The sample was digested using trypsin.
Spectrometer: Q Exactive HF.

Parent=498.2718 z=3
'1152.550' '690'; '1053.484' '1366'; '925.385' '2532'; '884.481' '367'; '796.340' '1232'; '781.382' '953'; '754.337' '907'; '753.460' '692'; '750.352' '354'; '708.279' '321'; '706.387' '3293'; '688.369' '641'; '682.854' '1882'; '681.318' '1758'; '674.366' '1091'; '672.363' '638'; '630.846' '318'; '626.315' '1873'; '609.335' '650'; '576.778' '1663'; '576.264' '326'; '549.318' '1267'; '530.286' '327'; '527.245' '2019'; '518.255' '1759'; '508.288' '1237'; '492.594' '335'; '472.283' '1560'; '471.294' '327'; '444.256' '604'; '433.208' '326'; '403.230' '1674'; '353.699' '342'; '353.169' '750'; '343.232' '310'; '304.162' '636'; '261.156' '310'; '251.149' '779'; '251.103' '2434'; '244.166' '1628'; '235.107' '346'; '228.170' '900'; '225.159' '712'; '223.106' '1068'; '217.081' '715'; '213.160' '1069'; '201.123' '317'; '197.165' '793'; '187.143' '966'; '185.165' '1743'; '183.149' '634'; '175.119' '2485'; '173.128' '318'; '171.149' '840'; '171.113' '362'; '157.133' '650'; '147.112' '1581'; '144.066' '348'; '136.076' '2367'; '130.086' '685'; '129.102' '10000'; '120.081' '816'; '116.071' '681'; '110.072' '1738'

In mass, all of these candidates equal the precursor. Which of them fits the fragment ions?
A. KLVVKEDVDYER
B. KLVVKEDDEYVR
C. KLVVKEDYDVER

Selected: C, KLVVKEDYDVER. b and y ions matched: 11 for A, 10 for B and 13 for C.

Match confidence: 99%
Annotated peaks:
y7	925.385
y1	175.119
imm(Y)	136.076
y8^2+	527.245
y11^2+	682.854
y10^2+	626.315
y4	518.255
y5	681.318
y3	403.230
y9^2+	576.778
y8	1053.484
y6	796.340
b2-17	225.159
y9	1152.550
y2	304.162
precursor-17^3+	492.594